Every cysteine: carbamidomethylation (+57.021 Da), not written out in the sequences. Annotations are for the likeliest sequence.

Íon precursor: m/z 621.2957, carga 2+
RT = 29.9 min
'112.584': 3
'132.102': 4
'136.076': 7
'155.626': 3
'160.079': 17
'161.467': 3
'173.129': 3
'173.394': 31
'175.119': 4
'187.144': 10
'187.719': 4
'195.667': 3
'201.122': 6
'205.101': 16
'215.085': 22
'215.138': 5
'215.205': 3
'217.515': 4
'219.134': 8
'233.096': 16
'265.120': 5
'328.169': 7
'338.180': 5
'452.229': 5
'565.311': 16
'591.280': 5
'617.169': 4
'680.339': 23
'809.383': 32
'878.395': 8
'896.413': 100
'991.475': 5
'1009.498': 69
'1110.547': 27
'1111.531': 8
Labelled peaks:
175.12: y1
338.18: y2
452.23: y3
565.31: y4
680.34: y5
809.38: y6
896.41: y7
1009.50: y8
1110.55: y9
233.10: b2
878.40: y7-H2O
215.09: b2-H2O
328.17: b3-H2O
205.10: a2
173.13: internal LS-CO
187.14: internal TL-CO
201.12: internal LS
215.14: internal TL
136.08: immonium Y
First choice: MTLSEDLNYR
Reliability: 99%
PTMs: none
Chemical formula: C52H84N14O19S
Error: +0.9 ppm
Share of listed intensity explained: 77%
Bond coverage: 9 of 9
Organism: Ferrimicrobium acidiphilum
Neutral mass: 1240.577 Da

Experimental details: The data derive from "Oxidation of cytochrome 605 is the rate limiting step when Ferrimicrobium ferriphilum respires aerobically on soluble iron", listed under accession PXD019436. The sample was taken from Ferrimicrobium acidiphilum DSM 19497. Recorded for this sample: run type: fraction series; strain: DSM 19497; material: cells; fraction: basic reverse phase fraction 06. Digestion of the proteins employed trypsin. Instrument = Orbitrap Fusion; fragmentation = HCD.